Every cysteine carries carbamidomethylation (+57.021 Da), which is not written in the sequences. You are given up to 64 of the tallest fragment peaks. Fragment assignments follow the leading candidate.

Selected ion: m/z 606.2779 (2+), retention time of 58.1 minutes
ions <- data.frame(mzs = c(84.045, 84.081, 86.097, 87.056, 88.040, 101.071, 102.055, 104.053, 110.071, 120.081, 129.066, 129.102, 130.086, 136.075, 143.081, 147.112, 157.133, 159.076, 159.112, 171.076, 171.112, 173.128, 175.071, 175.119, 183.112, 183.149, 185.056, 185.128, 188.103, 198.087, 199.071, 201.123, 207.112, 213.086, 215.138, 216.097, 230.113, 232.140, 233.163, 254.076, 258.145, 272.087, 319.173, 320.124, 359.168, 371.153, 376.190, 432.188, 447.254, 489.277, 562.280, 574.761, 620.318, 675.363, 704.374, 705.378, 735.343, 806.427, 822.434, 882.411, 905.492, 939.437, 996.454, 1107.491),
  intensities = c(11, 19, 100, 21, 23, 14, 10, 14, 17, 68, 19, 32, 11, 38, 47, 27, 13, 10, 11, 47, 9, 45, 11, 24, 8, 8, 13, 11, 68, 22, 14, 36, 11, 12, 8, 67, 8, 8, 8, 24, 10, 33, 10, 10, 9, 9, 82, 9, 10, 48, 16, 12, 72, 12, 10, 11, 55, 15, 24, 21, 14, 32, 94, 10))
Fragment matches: y1 +R = 175.119, y2 +G = 232.140, y3 +S = 319.173, y4 +G = 376.190, y5 +I = 489.277, y6 +M = 620.318, y7 +D = 735.343, y8 +F = 882.411, y9 +G = 939.437, y10 +G = 996.454, b2 +NT = 216.097, y4-NH3 = 359.168, b2-H2O = 198.087, b2-NH3 = 199.071, a1 = 87.056, a2 = 188.103, int. TG = 159.076, int. IG = 171.112, int. IGS = 258.145, int. GFD = 320.124, immonium L/I = 86.097, immonium D = 88.040, immonium M = 104.053, immonium F = 120.081
Best candidate: NTGGFDMIGSGR
Match probability: 99%
Molecular formula: C49H78N16O18S
Calculated mass: 1210.5401 Da
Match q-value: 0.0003
Order not fixed by the main ion series: N1-T2

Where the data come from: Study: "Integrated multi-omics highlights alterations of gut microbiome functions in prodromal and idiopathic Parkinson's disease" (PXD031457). Recorded for this sample: organism: human gut metagenome; material: feces. Enzyme used for proteolysis: trypsin. MS instrument: Q Exactive HF.